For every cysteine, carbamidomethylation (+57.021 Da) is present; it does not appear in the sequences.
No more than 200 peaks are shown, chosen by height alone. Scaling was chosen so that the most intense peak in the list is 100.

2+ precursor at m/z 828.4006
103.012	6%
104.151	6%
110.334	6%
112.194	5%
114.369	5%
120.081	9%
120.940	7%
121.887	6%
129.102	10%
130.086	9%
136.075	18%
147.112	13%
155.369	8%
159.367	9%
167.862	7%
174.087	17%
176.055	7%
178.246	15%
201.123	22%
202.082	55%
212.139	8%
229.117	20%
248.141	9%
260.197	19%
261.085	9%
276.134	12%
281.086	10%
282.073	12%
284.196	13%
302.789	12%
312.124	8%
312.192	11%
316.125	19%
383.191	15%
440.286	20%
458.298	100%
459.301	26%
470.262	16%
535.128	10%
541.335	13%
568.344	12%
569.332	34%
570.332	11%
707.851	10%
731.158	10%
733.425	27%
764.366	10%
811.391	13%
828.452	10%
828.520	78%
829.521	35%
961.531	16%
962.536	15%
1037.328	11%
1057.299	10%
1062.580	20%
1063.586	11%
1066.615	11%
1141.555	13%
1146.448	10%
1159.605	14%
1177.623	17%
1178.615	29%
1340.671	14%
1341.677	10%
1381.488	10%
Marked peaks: 147.112 (y1) | 260.197 (y2) | 458.298 (y4) | 733.425 (y6) | 961.531 (y8) | 1062.580 (y9) | 1340.671 (y11) | 202.082 (b2) | 316.125 (b3) | 129.102 (y1-H2O) | 130.086 (y1-NH3) | 440.286 (y4-H2O) | 568.344 (y5-H2O) | 569.332 (y5-NH3) | 1159.605 (y10-H2O) | 174.087 (a2) | 201.123 (internal DI-CO) | 229.117 (internal DI) | 248.141 (internal FQ-CO) | 276.134 (internal FQ) | 312.192 (internal PTI) | 120.081 (imm. F) | 136.075 (imm. Y) | 459.301 (y4 iso1) | 570.332 (y5-NH3 iso1) | 962.536 (y8 iso1) | 1063.586 (y9 iso1) | 1341.677 (y11 iso1)
Candidate: NSNYDTDIFQPTIK (very high, 99%)
Molecular formula: C73H110N18O26 | Monoisotopic mass: 1654.7839 Da | Mass error: +1.7 ppm | Share of listed intensity explained: 54% | Backbone bonds with an ion: 8 of 13 | Organism: Prevotella intermedia | Precursor neutral mass: 1654.787 Da

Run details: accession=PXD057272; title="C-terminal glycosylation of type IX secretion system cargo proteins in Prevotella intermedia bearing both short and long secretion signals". Sample: Prevotella intermedia ATCC 25611 = DSM 20706. Sample conditions: strain: ATCC 25611; medium: brain-heart infusion and tryptic soy broth with hemin, vitamin K and cysteine; time: 24 h growth. Proteolysis was carried out with trypsin. MS/MS acquired on Orbitrap Fusion Lumos.